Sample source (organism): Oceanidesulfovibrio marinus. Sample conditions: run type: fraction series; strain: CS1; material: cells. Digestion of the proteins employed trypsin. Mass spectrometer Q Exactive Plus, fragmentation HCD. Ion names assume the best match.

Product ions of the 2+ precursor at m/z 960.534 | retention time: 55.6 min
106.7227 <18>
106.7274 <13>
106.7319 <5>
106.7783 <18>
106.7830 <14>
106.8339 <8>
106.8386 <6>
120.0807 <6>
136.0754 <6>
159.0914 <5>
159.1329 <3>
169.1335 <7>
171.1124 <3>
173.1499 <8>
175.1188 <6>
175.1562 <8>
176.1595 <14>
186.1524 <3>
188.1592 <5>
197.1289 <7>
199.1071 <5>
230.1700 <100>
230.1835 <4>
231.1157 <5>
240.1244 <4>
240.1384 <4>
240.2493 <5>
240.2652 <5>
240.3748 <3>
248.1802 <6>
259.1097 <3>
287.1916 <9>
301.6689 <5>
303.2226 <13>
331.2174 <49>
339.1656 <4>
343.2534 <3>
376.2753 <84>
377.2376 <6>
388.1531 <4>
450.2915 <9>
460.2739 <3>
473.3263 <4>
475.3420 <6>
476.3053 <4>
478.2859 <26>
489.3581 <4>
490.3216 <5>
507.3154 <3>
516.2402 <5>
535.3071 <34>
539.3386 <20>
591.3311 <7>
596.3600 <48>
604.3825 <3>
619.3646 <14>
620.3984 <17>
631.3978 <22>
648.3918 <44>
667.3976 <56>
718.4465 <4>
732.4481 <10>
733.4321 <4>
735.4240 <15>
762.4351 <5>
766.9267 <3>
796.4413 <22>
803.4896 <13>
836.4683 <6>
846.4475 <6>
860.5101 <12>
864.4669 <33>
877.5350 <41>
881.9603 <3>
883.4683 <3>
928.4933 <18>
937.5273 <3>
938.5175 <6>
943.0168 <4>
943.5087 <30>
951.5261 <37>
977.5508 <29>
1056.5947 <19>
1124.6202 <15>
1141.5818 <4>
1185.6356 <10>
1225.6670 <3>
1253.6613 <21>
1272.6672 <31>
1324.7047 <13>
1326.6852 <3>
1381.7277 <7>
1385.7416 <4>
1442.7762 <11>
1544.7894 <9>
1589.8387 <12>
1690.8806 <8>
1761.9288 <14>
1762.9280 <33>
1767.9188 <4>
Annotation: 376.2753 (y1), 539.3386 (y2), 596.3600 (y3), 667.3976 (y4), 796.4413 (y5), 943.5087 (y6), 1056.5947 (y7), 1185.6356 (y8), 1272.6672 (y9), 1385.7416 (y10), 1442.7762 (y11), 1589.8387 (y12), 331.2174 (b1), 478.2859 (b2), 535.3071 (b3), 648.3918 (b4), 735.4240 (b5), 864.4669 (b6), 977.5508 (b7), 1124.6202 (b8), 1253.6613 (b9), 1324.7047 (b10), 1381.7277 (b11), 1544.7894 (b12), 460.2739 (b2-18), 303.2226 (a1), 450.2915 (a2), 507.3154 (a3), 620.3984 (a4), 836.4683 (a6), 1225.6670 (a9), 951.5261 (p-18^2), 171.1124 (int GI), 120.0807 (imm(F)), 136.0754 (imm(Y)), 230.1700 (whole tag)
Proposed peptides: {"[TMT6plex]-TFGISELFEAGYK[TMT6plex]": "99%"}
Modifications: a TMT 6/10/11-plex tag on the N-terminus and a TMT 6/10/11-plex tag on K13; Calculated mass: 1919.0446 Da; Share of listed intensity explained: 63%; Bond coverage: 12 of 12; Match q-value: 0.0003; Observed mass: 1919.053 Da; Order not fixed by the main ion series: none